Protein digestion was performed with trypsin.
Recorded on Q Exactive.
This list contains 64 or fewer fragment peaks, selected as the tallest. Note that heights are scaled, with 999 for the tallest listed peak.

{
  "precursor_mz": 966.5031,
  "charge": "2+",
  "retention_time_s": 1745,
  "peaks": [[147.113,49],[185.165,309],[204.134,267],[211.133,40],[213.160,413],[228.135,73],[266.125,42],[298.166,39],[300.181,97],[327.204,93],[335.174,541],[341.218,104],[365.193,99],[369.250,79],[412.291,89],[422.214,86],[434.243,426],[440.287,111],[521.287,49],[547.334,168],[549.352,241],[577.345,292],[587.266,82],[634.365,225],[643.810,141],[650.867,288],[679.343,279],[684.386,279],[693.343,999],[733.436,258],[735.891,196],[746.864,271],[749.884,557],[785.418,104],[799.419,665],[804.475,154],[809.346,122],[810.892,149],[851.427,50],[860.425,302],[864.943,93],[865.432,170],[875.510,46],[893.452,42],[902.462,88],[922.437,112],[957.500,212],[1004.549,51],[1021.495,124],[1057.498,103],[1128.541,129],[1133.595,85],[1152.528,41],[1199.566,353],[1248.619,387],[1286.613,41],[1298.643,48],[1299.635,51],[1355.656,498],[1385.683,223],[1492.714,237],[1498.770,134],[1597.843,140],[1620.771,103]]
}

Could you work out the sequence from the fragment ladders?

The precursor appears at m/z 966.5031 with charge 2+; its neutral mass is 1930.992 Da.

y ladder (C-terminus first), start = water + proton (19.018):
y1 147.113: +128.095 = K
y2 204.134: +57.021 = G
y3 335.174: +131.040 = M
y4 434.243: +99.069 = V
y5 547.334: +113.091 = L/I
y6 684.386: +137.052 = H
y7 799.419: +115.033 = D
y9 1057.498: +258.079 = tentatively E + E
y10 1128.541: +71.043 = A
y11 1199.566: +71.025 = A
y12 1298.643: +99.077 = V
y13 1355.656: +57.013 = G
y14 1492.714: +137.058 = H
y(n) 1620.771: +128.057 = perhaps Q, or A + G (order unknown)
From the last y ion to the whole peptide (MH+): 311.23 = a gap, not read here

b series from the N-terminal end, starting value H+ (1.007):
b2 213.160: +212.153 = perhaps L/I + V (order unknown)
b(n) 369.250: +156.090 = perhaps R, or G + V (order unknown)
b(n) 440.287: +71.037 = A
b(n) 577.345: +137.058 = H
b(n) 634.365: +57.020 = G
b(n) 733.436: +99.071 = V
b(n) 804.475: +71.039 = A
b(n) 875.510: +71.035 = A
b(n) 1004.549: +129.039 = E
b(n) 1133.595: +129.046 = E
b(n) 1248.619: +115.024 = D
b(n) 1385.683: +137.064 = H
b(n) 1498.770: +113.087 = L/I
b(n) 1597.843: +99.073 = V
From the last b ion to the whole peptide (MH+ - H2O): 316.15 = perhaps C(+57.02) + R (order unknown)

The complement of y 1620.771 lies 99.08 from b 213.160: V
The complement of y 1620.771 lies 57.01 from b 369.250: G

Reading, N- to C-terminus: [212.153 Da]VGAHGVAAEEDHLVMGK (unresolved stretches are given as masses). Leu and Ile weigh the same, so both are written L.

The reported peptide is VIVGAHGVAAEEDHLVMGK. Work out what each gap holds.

VI accounts for the 212.153 gap (calc. 212.152).
Peptide mass: 1930.993 Da (calculated).

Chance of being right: 99%
Annotation:
m/z 147.113: y1 +K
m/z 204.134: y2 +G
m/z 335.174: y3 +M
m/z 434.243: y4 +V
m/z 547.334: y5 +L
m/z 684.386: y6 +H
m/z 799.419: y7 +D
m/z 1057.498: y9 +EE
m/z 1128.541: y10 +A
m/z 1199.566: y11 +A
m/z 1298.643: y12 +V
m/z 1355.656: y13 +G
m/z 1492.714: y14 +H
m/z 746.864: y14 2+
m/z 1620.771: y16 +GA
m/z 810.892: y16 2+
m/z 860.425: y17 2+ +V
m/z 213.160: b2 +VI
m/z 369.250: b4 +VG
m/z 440.287: b5 +A
m/z 577.345: b6 +H
m/z 634.365: b7 +G
m/z 733.436: b8 +V
m/z 804.475: b9 +A
m/z 875.510: b10 +A
m/z 1004.549: b11 +E
m/z 1133.595: b12 +E
m/z 1248.619: b13 +D
m/z 1385.683: b14 +H
m/z 693.343: b14 2+
m/z 1498.770: b15 +L
m/z 749.884: b15 2+
m/z 1597.843: b16 +V
m/z 864.943: b17 2+ +M
m/z 893.452: b18 2+ +G
m/z 851.427: y17-H2O 2+
m/z 185.165: a2
m/z 412.291: a5
m/z 549.352: a6
m/z 957.500: prec-H2O 2+
m/z 228.135: int VGA
m/z 266.125: int GAH
m/z 341.218: int IVGA
m/z 365.193: int VGAH